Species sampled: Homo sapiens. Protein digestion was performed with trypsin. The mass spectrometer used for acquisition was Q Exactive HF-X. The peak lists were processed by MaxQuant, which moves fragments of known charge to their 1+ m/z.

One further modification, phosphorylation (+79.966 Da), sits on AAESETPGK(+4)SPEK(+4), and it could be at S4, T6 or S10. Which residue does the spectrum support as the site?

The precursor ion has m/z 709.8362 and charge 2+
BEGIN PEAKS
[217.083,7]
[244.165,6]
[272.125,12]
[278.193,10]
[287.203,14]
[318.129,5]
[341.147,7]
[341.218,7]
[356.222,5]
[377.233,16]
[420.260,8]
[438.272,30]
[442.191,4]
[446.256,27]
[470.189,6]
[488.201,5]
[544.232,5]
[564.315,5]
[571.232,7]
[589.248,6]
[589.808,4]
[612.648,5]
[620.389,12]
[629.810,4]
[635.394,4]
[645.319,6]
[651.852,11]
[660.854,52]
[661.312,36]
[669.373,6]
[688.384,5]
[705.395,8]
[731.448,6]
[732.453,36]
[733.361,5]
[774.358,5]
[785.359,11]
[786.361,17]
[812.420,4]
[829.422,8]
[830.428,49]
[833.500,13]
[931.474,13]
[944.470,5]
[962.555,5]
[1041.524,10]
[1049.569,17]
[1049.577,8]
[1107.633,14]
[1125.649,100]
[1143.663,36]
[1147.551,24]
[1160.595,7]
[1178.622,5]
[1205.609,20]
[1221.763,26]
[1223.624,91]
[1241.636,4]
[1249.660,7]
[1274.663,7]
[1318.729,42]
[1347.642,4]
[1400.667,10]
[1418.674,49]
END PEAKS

S10 fits y4 at 544.232, b6 at 589.248 and y7 at 830.428; the alternative, T6, fails to. Ion evidence (b6 at 589.248, y7 at 830.428 and y8 at 931.474) fits S10, not S4. It sits on S10: AAESETPGK(+4)S(ph)PEK(+4).

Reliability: very strong, 99%
What each peak is:
272.125	b3
287.203	int PGK(+4)
318.129	int SET
341.147	b4-H2O
377.233	y3
446.256	y4-H3PO4
470.189	b5-H2O
488.201	b5
544.232	y4
571.232	b6-H2O
589.248	b6
589.808	y11-H3PO4^2+
635.394	y6-H3PO4
660.854	precursor-H3PO4^2+
732.453	y7-H3PO4
812.420	y7-H2O
830.428	y7
833.500	y8-H3PO4
931.474	y8
944.470	b10-H3PO4
1041.524	b11-H3PO4
1049.569	y10-H3PO4
1147.551	y10
1178.622	y11-H3PO4
1249.660	y12-H3PO4
1347.642	y12
1418.674	precursor